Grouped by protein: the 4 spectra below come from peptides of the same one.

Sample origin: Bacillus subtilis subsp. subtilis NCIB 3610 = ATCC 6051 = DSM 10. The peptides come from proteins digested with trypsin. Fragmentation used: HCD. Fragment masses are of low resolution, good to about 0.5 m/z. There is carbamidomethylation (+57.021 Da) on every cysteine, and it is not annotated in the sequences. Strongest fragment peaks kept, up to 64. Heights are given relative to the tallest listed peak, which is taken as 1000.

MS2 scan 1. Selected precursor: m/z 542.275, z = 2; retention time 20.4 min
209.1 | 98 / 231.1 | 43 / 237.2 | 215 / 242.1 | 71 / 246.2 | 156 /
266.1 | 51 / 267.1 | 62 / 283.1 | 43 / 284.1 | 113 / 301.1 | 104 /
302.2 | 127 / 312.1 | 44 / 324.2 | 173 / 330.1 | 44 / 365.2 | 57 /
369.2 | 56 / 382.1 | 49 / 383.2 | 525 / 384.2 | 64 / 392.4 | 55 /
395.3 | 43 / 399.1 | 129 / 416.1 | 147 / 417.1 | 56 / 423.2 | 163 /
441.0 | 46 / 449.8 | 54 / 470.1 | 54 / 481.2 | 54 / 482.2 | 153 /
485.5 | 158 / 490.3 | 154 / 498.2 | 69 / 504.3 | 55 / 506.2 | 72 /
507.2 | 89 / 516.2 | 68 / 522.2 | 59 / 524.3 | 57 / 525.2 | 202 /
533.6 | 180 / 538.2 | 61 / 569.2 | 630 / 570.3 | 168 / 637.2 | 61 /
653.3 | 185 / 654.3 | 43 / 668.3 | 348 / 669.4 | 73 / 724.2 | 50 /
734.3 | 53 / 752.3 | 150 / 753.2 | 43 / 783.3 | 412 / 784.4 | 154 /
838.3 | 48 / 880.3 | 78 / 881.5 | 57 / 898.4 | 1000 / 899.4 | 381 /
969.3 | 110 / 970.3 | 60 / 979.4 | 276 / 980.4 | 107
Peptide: NADDVSVHVK [0.99]
Ion assignments: y(2)+ = 246.2, b(3)-H2O+ = 283.1, b(3)-NH3+ = 284.1, b(3)+ = 301.1, y(3)-H2O+ = 365.2, y(3)+ = 383.2, y(3)+ isotope = 384.2, b(4)-NH3+ = 399.1, b(4)+ = 416.1, b(4)+ isotope = 417.1, y(8)++ = 449.8, y(4)+ = 482.2, y(9)++ = 485.5, b(5)-NH3+ = 498.2, y(5)+ = 569.2, y(5)+ isotope = 570.3, y(6)+ = 668.3, y(6)+ isotope = 669.4, y(7)+ = 783.3, y(7)+ isotope = 784.4, b(8)+ = 838.3, y(8)-H2O+ = 880.3, y(8)+ = 898.4, y(8)+ isotope = 899.4, y(9)+ = 969.3, y(9)+ isotope = 970.3

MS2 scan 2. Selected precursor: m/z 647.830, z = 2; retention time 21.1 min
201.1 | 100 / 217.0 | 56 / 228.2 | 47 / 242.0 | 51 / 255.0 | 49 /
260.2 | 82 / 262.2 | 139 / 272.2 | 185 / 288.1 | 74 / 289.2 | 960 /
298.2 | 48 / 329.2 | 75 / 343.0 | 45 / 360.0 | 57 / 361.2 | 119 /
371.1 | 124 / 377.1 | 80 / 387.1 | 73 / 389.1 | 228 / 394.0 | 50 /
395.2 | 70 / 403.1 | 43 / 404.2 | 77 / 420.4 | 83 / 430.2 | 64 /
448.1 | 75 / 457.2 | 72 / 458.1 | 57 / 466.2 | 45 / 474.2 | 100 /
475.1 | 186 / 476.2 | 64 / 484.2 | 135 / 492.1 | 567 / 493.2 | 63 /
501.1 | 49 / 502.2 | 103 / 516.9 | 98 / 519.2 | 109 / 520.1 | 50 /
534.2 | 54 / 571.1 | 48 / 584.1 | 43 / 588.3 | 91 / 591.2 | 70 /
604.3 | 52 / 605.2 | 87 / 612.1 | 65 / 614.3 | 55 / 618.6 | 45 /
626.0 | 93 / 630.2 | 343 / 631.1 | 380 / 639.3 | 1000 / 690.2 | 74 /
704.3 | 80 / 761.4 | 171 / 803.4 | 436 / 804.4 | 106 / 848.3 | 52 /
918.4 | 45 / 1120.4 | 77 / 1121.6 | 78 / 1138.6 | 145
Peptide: RGYDVVASTGNR [0.99]
Ion assignments: y(2)-NH3+ = 272.2, y(2)+ = 289.2, y(3)-NH3+ = 329.2, b(3)+ = 377.1, y(4)-NH3+ = 430.2, b(4)-H2O+ = 474.2, b(4)-NH3+ = 475.1, b(4)-NH3+ isotope = 476.2, b(4)+ = 492.1, b(4)+ isotope = 493.2, y(5)+ = 534.2, y(6)-NH3+ = 588.3, b(5)+ = 591.2, y(6)+ = 605.2, y(7)+ = 704.3, b(7)+ = 761.4, y(8)+ = 803.4, y(8)+ isotope = 804.4, b(8)+ = 848.3, y(9)+ = 918.4, y(11)-NH3+ = 1121.6, y(11)+ = 1138.6

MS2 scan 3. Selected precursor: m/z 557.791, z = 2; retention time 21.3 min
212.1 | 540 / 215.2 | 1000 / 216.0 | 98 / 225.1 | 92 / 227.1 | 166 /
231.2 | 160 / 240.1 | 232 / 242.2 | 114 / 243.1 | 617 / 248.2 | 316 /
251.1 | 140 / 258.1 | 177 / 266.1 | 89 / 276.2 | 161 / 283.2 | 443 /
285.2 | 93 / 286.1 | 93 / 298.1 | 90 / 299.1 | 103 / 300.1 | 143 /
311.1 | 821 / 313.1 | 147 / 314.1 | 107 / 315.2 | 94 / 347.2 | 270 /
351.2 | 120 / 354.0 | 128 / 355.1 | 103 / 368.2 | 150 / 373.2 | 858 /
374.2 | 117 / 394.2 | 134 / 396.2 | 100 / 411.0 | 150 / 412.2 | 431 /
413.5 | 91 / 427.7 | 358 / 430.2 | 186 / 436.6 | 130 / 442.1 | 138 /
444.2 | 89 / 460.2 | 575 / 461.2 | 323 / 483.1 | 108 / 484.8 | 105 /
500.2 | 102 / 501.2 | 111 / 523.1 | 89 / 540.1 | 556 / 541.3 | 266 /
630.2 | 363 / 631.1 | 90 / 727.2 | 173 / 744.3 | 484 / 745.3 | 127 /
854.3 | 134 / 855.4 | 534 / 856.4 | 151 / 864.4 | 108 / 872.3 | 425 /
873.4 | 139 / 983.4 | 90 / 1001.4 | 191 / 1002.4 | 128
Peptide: LEQNGLSPEK [0.99]
Ion assignments: a(2)+ = 215.2, b(2)-H2O+ = 225.1, b(2)+ = 243.1, y(2)-H2O+ = 258.1, y(2)+ = 276.2, b(3)-NH3+ = 354.0, y(3)+ = 373.2, y(3)+ isotope = 374.2, y(8)++ = 436.6, y(4)+ = 460.2, y(9)++ = 501.2, y(6)+ = 630.2, y(6)+ isotope = 631.1, y(7)+ = 744.3, y(7)+ isotope = 745.3, y(8)+ = 872.3, y(8)+ isotope = 873.4, y(9)-H2O+ = 983.4, y(9)+ = 1001.4, y(9)+ isotope = 1002.4

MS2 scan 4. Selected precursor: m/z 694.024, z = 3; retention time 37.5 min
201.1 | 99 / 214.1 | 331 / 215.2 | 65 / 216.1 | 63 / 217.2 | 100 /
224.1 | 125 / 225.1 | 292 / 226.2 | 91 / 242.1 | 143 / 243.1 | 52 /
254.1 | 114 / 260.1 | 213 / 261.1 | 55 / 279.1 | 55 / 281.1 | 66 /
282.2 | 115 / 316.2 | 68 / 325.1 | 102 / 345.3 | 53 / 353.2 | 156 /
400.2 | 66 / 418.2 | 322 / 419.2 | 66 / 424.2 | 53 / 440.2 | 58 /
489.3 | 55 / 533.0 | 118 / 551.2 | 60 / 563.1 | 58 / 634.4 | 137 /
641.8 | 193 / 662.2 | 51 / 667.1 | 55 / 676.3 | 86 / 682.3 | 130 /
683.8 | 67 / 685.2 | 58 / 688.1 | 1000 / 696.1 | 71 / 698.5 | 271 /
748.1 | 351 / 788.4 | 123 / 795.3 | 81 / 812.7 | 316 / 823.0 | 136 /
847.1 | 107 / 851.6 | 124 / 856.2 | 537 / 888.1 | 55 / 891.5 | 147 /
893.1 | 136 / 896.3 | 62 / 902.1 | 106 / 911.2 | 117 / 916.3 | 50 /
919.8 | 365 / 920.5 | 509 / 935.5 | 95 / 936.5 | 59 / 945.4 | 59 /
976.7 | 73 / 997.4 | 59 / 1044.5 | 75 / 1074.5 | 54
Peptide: QLGASEVISREDVYDGTLK [0.99]
Ion assignments: a(2)+ = 214.1, b(2)-H2O+ = 224.1, b(2)-NH3+ = 225.1, b(2)+ = 242.1, y(2)+ = 260.1, b(3)-H2O+ = 281.1, b(3)-NH3+ = 282.2, b(4)-NH3+ = 353.2, y(4)-H2O+ = 400.2, y(4)+ = 418.2, y(4)+ isotope = 419.2, b(5)-NH3+ = 440.2, b(12)-H2O++ = 634.4, y(11)++ = 641.8, b(7)+ = 685.2, prec-H2O+++ = 688.1, y(6)+ = 696.1, y(12)++ = 698.5, y(13)++ = 748.1, y(7)+ = 795.3, y(14)++ = 812.7, b(15)-H2O++ = 823.0, y(15)-H2O++ = 847.1, b(16)-H2O++ = 851.6, y(15)++ = 856.2, y(16)++ = 891.5, b(17)-H2O++ = 902.1, b(17)++ or y(17)-H2O++ = 911.2, y(17)++ = 919.8, y(18)++ = 976.7

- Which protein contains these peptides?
  Putative quinone oxidoreductase YhfP (yhfP, O07615).

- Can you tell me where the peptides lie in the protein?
  NADDVSVHVK (13-22), LEQNGLSPEK (142-151), RGYDVVASTGNR (174-185), QLGASEVISREDVYDGTLK (193-211).

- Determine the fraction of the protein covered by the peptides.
  covered=51; length=330 residues; coverage=15%